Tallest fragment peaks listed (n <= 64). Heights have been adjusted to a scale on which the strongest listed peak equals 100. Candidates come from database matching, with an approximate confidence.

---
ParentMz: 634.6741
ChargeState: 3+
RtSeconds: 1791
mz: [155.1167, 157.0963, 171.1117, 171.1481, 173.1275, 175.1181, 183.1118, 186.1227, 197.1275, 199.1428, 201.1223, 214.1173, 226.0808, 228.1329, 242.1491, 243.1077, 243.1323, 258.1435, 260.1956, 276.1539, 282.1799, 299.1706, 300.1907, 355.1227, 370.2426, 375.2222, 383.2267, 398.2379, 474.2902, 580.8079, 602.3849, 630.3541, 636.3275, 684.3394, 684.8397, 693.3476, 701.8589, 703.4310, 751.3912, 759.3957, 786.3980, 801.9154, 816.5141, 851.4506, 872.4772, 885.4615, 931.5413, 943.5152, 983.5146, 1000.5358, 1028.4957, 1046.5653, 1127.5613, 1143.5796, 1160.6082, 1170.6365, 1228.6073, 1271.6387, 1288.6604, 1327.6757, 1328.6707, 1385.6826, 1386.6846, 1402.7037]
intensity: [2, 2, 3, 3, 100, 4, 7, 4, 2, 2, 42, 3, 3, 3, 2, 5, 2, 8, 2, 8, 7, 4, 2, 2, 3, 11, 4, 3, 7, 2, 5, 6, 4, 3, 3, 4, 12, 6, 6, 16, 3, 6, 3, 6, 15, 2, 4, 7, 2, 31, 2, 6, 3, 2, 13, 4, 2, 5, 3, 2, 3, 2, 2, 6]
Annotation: internal VV-28 (171.1481), a2 (173.1275), b2-18 (183.1118), internal VN-28 (186.1227), internal VV (199.1428), b2 (201.1223), internal VN (214.1173), internal NQ (243.1077), y2-18 (258.1435), y2 (276.1539), b3-18 (282.1799), b3 (300.1907), y3 (375.2222), b4-18 (383.2267), y4 (474.2902), y10^2 (580.8079), y5 (602.3849), y11-17^2 (636.3275), y12-17^2 (693.3476), y12^2 (701.8589), y6 (703.4310), y13^2 (751.3912), y14^2 (801.9154), y7 (816.5141), y15^2 (851.4506), y8 (931.5413), y9 (1046.5653), y10-17 (1143.5796), y10 (1160.6082), y11-17 (1271.6387), y11 (1288.6604), y12-17 (1385.6826), y12-17+i (1386.6846), y12 (1402.7037)
Best hit: TVVTVNQNDDLTKVVEK
Conf.: almost certain
Modified residues: none; Chemical formula: C81H140N22O30; Precursor mass error: -5.3 ppm; Matched intensity: 69%; Protein match: CBS domain containing protein (Fjoh_1068, A5FL09); Observed mass: 1901.000 Da; Order not fixed by the main ion series: T1-V2, E16-K17
Probably mixed in: VGIGAIENQQLK, 2+, precursor 635.36. Ions: b2 (157.0963), y2 (260.1956), b5 (398.2379), y5 (630.3541), y6 (759.3957), y7 (872.4772), y8 (943.5152), y9 (1000.5358), y11 (1170.6365)

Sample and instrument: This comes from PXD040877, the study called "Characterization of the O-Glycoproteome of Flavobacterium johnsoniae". The sample was taken from Flavobacterium johnsoniae UW101. The protein sample was treated with trypsin for digestion. Tandem mass spectra were obtained on Orbitrap Fusion Lumos.